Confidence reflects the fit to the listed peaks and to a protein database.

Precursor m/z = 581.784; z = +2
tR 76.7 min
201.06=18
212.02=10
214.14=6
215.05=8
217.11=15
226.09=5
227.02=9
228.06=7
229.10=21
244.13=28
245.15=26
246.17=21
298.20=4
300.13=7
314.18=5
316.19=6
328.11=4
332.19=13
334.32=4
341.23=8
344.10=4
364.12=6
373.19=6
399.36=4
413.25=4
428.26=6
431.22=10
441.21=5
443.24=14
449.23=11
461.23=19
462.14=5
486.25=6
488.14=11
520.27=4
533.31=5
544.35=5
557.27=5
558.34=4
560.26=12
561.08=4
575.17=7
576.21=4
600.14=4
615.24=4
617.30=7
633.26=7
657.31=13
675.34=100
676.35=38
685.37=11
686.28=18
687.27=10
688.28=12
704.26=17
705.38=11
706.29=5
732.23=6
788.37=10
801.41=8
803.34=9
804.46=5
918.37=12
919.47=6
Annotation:
226.09  b2-H2O+
227.02  b2-NH3+
244.13  b2+
245.15  y2+
341.23  b3+
441.21  y4-H2O+
488.14  b4+
557.27  b5-H2O+
575.17  b5+
657.31  y6-H2O+
675.34  y6+
676.35  y6+ iso1
686.28  b6-H2O+
704.26  b6+
803.34  b7+
918.37  b8+
Candidate peptides: {"DQPFSEVDIL": "99%"}
Elemental formula: C52H79N11O19 | Calculated mass: 1161.5554 Da | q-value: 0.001 | Specificity: one end was not made by the enzyme | Order not shown by the fragments: D1-Q2

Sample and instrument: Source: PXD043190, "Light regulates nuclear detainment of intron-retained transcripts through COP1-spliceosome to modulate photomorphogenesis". The sample was sourced from Arabidopsis thaliana. The sample: genotype: DCS6 overexpression (YFP tag); treatment: immunoprecipitation bait DCS6 (YFP tag). Enzymatic digestion was performed using trypsin. Acquired on Orbitrap Fusion with HCD. Fragment tolerance: 0.5 m/z.